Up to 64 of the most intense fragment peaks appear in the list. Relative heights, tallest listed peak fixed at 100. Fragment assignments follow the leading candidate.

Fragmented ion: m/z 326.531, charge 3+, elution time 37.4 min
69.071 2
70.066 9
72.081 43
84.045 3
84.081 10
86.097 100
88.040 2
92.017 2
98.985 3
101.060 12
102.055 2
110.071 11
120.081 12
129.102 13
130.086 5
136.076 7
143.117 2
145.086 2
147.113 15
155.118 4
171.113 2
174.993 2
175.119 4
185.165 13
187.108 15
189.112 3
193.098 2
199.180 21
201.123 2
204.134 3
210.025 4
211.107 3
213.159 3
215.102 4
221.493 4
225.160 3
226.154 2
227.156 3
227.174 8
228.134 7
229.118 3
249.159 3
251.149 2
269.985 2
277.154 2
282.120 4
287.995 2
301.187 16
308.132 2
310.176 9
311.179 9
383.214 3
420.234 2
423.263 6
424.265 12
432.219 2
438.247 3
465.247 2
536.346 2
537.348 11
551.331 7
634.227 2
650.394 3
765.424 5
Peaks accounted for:
y1 +K	147.113
y2 +G	204.134
y3 +P	301.187
y4 +H	438.247
y5 +L	551.331
y6 +V	650.394
y7 +D	765.424
y7^2	383.214
b2 +VI	213.159
y1-H2O	129.102
y1-NH3	130.086
y2-NH3	187.108
y4-H2O	420.234
b3-H2O	310.176
a2	185.165
int. ID-CO	201.123
int. DV	215.102
int. ID	229.118
int. LH	251.149
int. DVLH	465.247
imm(P)	70.066
imm(V)	72.081
imm(K-NH3)	84.081
imm(L/I)	86.097
imm(D)	88.040
imm(H)	110.071
What it could be:
  VIDVLHPGK (prob. 99%)
PTMs: none; Elemental formula: C45H76N12O12; Theoretical neutral mass: 976.5706 Da; Intensity explained: 63%; From protein: Small ribosomal subunit protein eS24 (RPS24, P62847); Residues: 24-32; Protein's organism: Homo sapiens; Precursor neutral mass: 976.571 Da; Cleavage: one end was not made by the enzyme

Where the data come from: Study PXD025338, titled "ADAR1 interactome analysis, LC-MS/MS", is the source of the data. The specimen is from Homo sapiens. The sample: strain: HEK-293T; material: cells. Digestion: trypsin. Acquisition: HCD on Q Exactive.